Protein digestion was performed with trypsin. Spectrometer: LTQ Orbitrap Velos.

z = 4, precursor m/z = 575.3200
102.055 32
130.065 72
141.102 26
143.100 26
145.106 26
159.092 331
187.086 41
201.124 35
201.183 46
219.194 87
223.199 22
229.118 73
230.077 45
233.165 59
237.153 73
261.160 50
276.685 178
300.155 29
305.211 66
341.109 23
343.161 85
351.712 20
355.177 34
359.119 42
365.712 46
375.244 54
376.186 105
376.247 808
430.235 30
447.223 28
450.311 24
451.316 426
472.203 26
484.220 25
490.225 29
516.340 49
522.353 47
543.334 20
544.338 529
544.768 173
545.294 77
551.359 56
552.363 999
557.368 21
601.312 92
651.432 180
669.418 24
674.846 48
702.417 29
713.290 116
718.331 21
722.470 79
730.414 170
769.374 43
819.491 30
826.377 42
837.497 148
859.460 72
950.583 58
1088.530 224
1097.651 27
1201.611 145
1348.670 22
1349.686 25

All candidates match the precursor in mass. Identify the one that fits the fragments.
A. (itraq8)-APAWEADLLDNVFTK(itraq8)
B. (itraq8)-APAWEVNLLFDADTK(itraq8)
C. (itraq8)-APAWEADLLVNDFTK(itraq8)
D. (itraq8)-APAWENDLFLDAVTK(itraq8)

Selected: D, (itraq8)-APAWENDLFLDAVTK(itraq8).

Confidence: 0.99
Ions assigned:
mz,ion
552.36,y2
376.25,b1
544.34,b3
451.32,y1
159.09,imm W
1088.53,b7
651.43,y3
276.69,y2 2+
730.41,b4
837.50,y5
1201.61,b8
713.29,PAWEND internal
376.19,DLF internal
343.16,NDL internal
722.47,y4
229.12,DL internal
859.46,b5
305.21,intact tag
233.17,LF-CO internal
950.58,y6
261.16,LF internal
516.34,a3
230.08,ND internal
359.12,END internal
201.12,VT internal
355.18,PAW internal
102.06,imm E
819.49,y5-H2O
300.16,LDA internal
702.42,a4
490.23,NDLF internal
447.22,FLDA internal
1097.65,y7
472.20,ENDL internal
484.22,PAWE internal
341.11,END-H2O internal
1348.67,b9